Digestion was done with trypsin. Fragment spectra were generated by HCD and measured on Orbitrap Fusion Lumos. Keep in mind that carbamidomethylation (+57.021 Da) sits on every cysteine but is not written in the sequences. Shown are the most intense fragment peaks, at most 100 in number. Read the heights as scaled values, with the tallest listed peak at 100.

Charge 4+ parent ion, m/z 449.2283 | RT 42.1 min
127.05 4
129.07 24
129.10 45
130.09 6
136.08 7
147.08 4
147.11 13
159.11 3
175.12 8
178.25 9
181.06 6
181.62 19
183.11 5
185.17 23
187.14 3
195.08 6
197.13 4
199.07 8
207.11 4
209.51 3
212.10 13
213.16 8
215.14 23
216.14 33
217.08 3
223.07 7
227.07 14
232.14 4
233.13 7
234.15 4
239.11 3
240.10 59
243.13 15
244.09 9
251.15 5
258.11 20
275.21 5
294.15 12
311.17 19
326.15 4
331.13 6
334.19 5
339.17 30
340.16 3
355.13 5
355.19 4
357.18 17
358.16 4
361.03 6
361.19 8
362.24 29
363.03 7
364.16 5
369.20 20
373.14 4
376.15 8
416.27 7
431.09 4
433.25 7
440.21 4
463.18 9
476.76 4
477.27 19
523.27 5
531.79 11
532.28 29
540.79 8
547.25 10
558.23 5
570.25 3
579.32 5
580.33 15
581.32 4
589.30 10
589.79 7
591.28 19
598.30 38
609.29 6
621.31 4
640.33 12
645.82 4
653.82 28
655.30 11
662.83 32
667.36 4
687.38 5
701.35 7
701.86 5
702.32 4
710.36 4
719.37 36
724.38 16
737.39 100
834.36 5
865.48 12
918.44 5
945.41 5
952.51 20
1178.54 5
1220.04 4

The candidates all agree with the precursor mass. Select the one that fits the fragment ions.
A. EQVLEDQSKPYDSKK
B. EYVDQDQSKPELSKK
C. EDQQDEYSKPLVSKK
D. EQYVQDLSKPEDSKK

Candidate A, EQVLEDQSKPYDSKK. For the b and y ions, the match counts are 17 for A, 6 for B, 5 for C and 7 for D.

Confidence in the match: 0.99
Interpreted peaks:
737.39  y6
240.10  b2-H2O
129.10  y1-H2O
598.30  y10^2
719.37  y12^2
216.14  int. SK
662.83  y11^2
339.17  b3-H2O
532.28  y9-NH3^2
362.24  y3
653.82  y11-H2O^2
215.14  int. LE-CO
185.17  int. VL-CO
369.20  y6^2
258.11  b2
952.51  y8
591.28  int. PYDSK
181.62  y3^2
477.27  y4
357.18  b3
243.13  int. LE
147.11  y1
640.33  y5
865.48  y7
531.79  y9-H2O^2
589.30  y10-H2O^2
463.18  int. PYDS
244.09  int. DQ
213.16  int. VL
376.15  int. PYD
540.79  y9^2
589.79  y10-NH3^2
136.08  immonium Y
433.25  y7^2
130.09  y1-NH3
331.13  int. DQS
275.21  y2
355.13  int. EDQ-H2O
710.36  y12-H2O^2
373.14  int. EDQ